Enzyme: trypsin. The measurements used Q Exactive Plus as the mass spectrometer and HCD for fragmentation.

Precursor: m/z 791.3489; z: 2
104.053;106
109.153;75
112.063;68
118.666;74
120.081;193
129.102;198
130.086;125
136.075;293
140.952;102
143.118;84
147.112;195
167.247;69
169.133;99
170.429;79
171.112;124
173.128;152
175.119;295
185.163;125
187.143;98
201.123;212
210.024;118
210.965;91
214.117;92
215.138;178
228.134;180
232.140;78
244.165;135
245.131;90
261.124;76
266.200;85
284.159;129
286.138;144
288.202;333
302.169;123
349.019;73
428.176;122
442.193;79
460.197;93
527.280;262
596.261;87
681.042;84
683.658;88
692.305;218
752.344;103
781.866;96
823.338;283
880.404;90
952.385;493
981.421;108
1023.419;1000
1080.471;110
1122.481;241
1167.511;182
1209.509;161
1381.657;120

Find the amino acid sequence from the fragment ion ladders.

With a charge of 2+, the precursor at m/z 791.3489 amounts to 1580.683 Da as a neutral molecule.

The y-ion series, read from the C-terminus, with a start of 19.018 (water plus a proton):
y1 175.119: +156.101 = R
y2 288.202: +113.083 = L/I
y? 692.305: +404.103 = a stretch of undetermined residues
y? 823.338: +131.033 = M
y? 952.385: +129.047 = E
y? 1023.419: +71.034 = A
y? 1122.481: +99.062 = V
y? 1209.509: +87.028 = S
Last y -> MH+ (whole peptide): 372.18 = a stretch of undetermined residues

With a proton (1.007) as the starting point, the b ladder from the N-terminus reads:
b2 171.112: +170.105 = perhaps A + V, or G + L/I (order unknown)
b3 286.138: +115.026 = D
b5 460.197: +174.059 = a gap consistent with S + S

Across the two ladders, b 286.138 to the complement of y 1209.509: 87.05 = S

Putting the steps together: <170.105>DSSVAEM<404.103>LR. This is not a full sequence. Any L could be I.

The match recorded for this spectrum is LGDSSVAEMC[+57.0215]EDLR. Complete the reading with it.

LG accounts for the 170.105 gap (calc. 170.106).
C[+57.0215]ED accounts for the 404.103 gap (calc. 404.100).
Total: 1580.681 Da calculated, 1580.683 Da from the precursor.

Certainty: firm
Assigned peaks: 175.12 y1; 288.20 y2; 692.31 y5; 823.34 y6; 952.39 y7; 1023.42 y8; 1122.48 y9; 1209.51 y10; 171.11 b2; 286.14 b3; 460.20 b5; 596.26 y10-18^2; 442.19 b5-18; 143.12 a2; 104.05 Imm-M